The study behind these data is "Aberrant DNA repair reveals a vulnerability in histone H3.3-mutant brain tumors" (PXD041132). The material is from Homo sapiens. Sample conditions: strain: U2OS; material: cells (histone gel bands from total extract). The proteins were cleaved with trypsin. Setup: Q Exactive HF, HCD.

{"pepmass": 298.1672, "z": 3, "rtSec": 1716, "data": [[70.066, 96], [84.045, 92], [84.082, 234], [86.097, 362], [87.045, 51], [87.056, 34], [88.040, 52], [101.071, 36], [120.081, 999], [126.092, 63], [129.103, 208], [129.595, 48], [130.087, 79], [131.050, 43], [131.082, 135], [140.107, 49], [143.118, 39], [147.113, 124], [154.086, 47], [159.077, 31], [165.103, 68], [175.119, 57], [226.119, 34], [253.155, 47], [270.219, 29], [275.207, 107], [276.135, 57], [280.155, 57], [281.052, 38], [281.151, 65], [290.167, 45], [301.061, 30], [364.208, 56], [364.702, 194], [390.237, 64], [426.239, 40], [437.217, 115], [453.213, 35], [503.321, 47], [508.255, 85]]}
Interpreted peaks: y1 at 147.113, y2 at 275.207, y3 at 390.237, y4 at 503.321, b2 at 276.135, y1-H2O at 129.103, y1-NH3 at 130.087, y2-NH3^2 at 129.595, y6-H2O^2 at 364.208, y6-NH3^2 at 364.702, imm. Q-NH3 at 84.045, imm. K-NH3 at 84.082, imm. L/I at 86.097, imm. N at 87.056, imm. D at 88.040, imm. Q at 101.071, imm. F at 120.081
Assignment: FQNLDKK
Confidence in the match: near certain
Also possible: nothing close
Molecular formula: C40H65N11O12
Calculated mass: 891.4814 Da
Mass error: -1.8 ppm
Bonds covered: 5 of 6
Protein match: Actin-related protein 2/3 complex subunit 1B (ARPC1B, O15143)
Location: 302-308
Order taken from the database: F1-Q2